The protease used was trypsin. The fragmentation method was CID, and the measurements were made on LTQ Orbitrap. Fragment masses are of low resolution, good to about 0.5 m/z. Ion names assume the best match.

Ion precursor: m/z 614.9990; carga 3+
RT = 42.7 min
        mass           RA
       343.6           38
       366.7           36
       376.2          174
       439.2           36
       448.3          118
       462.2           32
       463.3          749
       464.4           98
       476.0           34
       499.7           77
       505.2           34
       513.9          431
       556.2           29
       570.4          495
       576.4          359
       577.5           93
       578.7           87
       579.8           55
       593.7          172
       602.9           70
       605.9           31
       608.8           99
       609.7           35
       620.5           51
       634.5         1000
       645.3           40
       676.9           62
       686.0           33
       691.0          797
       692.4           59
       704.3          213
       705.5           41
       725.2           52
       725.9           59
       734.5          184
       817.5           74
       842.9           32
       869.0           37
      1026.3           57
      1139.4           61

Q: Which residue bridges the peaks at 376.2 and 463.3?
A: Measured gap 87.1 versus residue mass 87.0: a match to serine (S).

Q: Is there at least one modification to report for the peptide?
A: Yes, the peptide bears a TMT 6/10/11-plex tag on the N-terminus and a TMT 6/10/11-plex tag on K11.

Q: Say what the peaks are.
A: b4++ 366.7 | y1 376.2 | b5-H2O++ 439.2 | b5++ 448.3 | y2 463.3 | y2 iso1 464.4 | b6++ 513.9 | y7++ 556.2 | b7++ 570.4 | y3 576.4 | y3 iso1 577.5 | precursor-H2O+++ 608.8 | b8++ 634.5 | b3 645.3 | b9++ 691.0 | y4 704.3 | b10++ 734.5 | y5 817.5 | b6 1026.3 | b7 1139.4

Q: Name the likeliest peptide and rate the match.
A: {"[+229.1629]-DYHSYMLQISK[+229.1629]": 0.99}

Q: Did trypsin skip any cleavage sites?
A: None were missed.

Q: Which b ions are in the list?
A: b3, b4, b5, b6, b7, b8, b9 and b10.